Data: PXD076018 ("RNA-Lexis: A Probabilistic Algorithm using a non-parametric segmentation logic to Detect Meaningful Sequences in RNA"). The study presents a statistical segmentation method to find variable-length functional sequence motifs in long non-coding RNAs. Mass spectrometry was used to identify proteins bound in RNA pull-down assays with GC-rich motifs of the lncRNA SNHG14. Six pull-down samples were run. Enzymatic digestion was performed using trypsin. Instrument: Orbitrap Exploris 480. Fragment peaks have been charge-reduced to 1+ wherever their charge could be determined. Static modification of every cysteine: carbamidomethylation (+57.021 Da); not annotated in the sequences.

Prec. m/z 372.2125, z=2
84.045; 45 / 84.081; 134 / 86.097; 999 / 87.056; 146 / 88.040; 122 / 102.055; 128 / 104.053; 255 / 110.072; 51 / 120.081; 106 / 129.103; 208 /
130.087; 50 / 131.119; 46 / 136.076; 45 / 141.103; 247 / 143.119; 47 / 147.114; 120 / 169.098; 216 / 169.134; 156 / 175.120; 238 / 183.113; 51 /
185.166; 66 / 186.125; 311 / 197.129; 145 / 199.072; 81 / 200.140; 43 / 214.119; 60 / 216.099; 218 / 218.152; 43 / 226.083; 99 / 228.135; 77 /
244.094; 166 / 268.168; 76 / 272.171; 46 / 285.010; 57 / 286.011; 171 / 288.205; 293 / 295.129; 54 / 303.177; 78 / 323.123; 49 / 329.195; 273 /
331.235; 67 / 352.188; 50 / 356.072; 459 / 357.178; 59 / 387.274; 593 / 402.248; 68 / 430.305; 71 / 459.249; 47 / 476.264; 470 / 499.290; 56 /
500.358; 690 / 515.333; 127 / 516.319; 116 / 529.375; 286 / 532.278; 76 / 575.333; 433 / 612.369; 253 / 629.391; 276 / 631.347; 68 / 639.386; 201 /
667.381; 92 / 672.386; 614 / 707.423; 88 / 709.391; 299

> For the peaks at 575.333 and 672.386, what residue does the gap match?
Between the peaks lies a gap of 97.053, matching proline (P), for which the residue mass is 97.053.

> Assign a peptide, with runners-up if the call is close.
APVFPGR
Confidence in the match: 99%

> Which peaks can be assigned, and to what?
y1+ +R = 175.120 | y3+ +PG = 329.195 | y4+ +F = 476.264 | y5+ +V = 575.333 | y6+ +P = 672.386 | b2+ +AP = 169.098 | b3+ +V = 268.168 | a2+ = 141.103 | Imm-F = 120.081

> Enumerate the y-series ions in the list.
y1, y3, y4, y5 and y6.